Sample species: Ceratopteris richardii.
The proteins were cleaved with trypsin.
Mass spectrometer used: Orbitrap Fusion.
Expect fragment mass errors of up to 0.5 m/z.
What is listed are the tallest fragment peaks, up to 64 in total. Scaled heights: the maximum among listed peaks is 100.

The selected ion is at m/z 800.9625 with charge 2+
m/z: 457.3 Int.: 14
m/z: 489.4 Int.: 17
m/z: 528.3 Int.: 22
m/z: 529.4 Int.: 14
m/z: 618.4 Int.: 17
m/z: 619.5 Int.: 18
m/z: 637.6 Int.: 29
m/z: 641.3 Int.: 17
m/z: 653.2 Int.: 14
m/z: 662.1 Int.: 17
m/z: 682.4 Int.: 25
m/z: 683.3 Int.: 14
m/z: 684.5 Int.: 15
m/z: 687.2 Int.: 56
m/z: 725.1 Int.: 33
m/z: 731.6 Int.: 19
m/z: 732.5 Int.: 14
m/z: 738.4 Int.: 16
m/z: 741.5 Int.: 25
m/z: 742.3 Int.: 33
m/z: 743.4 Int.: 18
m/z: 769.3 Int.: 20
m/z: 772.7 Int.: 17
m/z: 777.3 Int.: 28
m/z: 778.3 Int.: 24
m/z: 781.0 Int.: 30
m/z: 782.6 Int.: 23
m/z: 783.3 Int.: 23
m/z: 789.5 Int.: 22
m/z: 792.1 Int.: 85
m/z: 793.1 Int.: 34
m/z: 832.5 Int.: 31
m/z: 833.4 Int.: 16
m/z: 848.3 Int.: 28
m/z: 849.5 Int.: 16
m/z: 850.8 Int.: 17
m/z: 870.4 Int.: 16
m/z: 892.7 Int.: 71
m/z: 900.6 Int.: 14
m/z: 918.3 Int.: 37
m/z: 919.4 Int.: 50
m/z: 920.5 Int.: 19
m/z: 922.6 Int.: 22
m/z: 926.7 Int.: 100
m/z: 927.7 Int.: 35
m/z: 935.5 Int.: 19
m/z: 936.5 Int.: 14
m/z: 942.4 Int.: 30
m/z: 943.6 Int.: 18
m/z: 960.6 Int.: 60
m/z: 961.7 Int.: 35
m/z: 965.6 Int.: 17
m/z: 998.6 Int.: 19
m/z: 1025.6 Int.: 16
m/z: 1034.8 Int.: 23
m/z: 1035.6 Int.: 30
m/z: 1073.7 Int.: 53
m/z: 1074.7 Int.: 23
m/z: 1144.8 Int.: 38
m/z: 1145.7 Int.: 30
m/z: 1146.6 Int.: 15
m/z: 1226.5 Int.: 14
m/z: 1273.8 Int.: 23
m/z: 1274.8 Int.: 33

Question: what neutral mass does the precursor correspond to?
1599.910 Da, calculated as (m/z − 1.00728) × 2.

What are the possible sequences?
DLVEAIQTLETLKK
Confidence: 99%

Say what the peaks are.
ion	m/z
b4	457.3
y4	489.4
b5	528.3
y5	618.4
y11^2+	637.6
b6	641.3
y12^2+	687.2
y6	731.6
b7	769.3
precursor-H2O^2+	792.1
y7	832.5
y7 13C	833.4
b8	870.4
y8	960.6
y8 13C	961.7
b9-H2O	965.6
y9	1073.7
y9 13C	1074.7
y10	1144.8
y10 13C	1145.7
y11	1273.8

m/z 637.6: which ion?
Peak at m/z 637.6, assigned y11^2+: the last 11 residues (EAIQTLETLKK), charge 2+.

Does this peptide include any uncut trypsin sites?
Cleavage was missed after K13, for a total of 1.

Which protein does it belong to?
Plant heme peroxidase family profile domain-containing protein (KP509_09G055900, A0A8T2U0F1), residues 162 to 175.

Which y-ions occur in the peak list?
y4, y5, y6, y7, y8, y9, y10, y11 and y12.